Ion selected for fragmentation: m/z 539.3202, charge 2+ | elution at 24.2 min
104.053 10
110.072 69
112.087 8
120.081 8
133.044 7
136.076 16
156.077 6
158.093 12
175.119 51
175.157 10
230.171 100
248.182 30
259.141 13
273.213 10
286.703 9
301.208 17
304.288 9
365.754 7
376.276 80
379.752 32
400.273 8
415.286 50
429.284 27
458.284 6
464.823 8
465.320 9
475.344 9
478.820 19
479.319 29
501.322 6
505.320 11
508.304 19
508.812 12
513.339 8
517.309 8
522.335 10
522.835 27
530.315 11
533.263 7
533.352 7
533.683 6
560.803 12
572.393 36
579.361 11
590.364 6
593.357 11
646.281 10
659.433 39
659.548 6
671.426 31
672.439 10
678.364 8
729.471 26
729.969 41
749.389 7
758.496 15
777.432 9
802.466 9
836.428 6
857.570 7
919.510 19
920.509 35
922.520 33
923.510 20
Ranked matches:
1) [TMT6plex]-AVTAVMTR [very strong]
PTMs: a TMT 6/10/11-plex tag on the N-terminus
Chemical formula: C43[13C]4H85N12[15N]O13S
Error: +4.0 ppm
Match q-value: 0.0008
Neutral mass: 1076.626 Da
Residues the ladder does not order: A4-V5
Identified fragments: 175.119 (y1), 678.364 (y6), 777.432 (y7), 301.208 (b1), 400.273 (b2), 501.322 (b3), 671.426 (b5), 802.466 (b6), 158.093 (y1-NH3), 259.141 (y2-NH3), 273.213 (a1), 530.315 (p-H2O++), 104.053 (Imm-M), 112.087 (Imm-R-NH3), 230.171 (whole tag)
Another precursor seems to contribute: [TMT6plex]-K[TMT6plex]GNVVSPVK[TMT6plex]/3 at m/z 539.02, with 376.276 (y1), 475.344 (y2), 572.393 (y3), 659.433 (y4), 758.496 (b3), 857.570 (y6)

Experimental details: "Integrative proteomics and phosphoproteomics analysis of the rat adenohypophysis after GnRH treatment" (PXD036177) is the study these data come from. Sample organism: Rattus norvegicus. Sample details: material: adenohypophysis; multiplexed conditions: negative control and GnRH (gonadorelin) treated. Digested with trypsin. Instrument used: Q Exactive HF. Fragmentation used: HCD.